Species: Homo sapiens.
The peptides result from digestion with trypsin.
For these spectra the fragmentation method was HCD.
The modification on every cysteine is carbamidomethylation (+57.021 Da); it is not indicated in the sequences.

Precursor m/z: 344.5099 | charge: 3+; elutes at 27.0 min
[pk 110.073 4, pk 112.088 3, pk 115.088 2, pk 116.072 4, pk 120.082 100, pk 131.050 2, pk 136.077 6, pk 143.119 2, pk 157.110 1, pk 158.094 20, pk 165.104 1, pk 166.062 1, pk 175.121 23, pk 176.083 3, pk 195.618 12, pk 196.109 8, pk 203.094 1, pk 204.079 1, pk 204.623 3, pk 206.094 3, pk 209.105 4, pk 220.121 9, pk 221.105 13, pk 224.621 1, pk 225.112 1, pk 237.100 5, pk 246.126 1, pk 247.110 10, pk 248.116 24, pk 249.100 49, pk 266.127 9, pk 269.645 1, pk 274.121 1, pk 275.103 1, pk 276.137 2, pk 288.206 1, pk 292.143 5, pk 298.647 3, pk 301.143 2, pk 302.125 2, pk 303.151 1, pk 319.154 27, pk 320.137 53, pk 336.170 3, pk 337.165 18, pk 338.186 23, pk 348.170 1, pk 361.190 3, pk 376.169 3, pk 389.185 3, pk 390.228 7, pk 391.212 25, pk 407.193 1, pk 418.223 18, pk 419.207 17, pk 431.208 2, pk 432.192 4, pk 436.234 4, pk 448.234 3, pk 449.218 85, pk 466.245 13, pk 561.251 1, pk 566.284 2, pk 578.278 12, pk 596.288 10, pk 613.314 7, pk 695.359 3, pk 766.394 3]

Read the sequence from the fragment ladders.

A neutral mass of 1030.508 Da follows from the precursor at m/z 344.5099 with charge 3+.

y ladder (C-terminus first), start = water + proton (19.018):
y1 175.121: +156.103 = R
y2 338.186: +163.065 = Y
y3 466.245: +128.059 = Q
y4 613.314: +147.069 = F
Gap between the last y ion and the whole peptide (MH+): 418.20 = residues left unassigned

b-ion ladder, read starting at the N-terminus, from a single proton (1.007):
b2 249.100: +248.093 = possibly M(+15.99) + T (order not shown)
b3 320.137: +71.037 = A
b4 419.207: +99.070 = V

Combined: <gap 248.093>AVFQYR. These steps give only the mass of each gap.

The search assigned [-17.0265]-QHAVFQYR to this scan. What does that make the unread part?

The gap of 248.093 is [-17.0265]-QH, calculated 248.091.
Its calculated mass is 1030.498 Da, and the precursor gives 1030.508.

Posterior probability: 0.99
Explained peaks:
y1	175.121
y2	338.186
y3	466.245
y4	613.314
b2	249.100
b3	320.137
b4	419.207
y1-H2O	157.110
y1-NH3	158.094
y3-H2O	448.234
y3-NH3	449.218
y3-NH3²⁺	225.112
y4-NH3	596.288
y4-NH3²⁺	298.647
y5-NH3	695.359
y6-NH3	766.394
b3-H2O	302.125
a2	221.105
a3	292.143
a4	391.212
internal HA	209.105
internal FQ	276.137
imm. H	110.073
imm. R-NH3	112.088
imm. F	120.082
imm. Y	136.077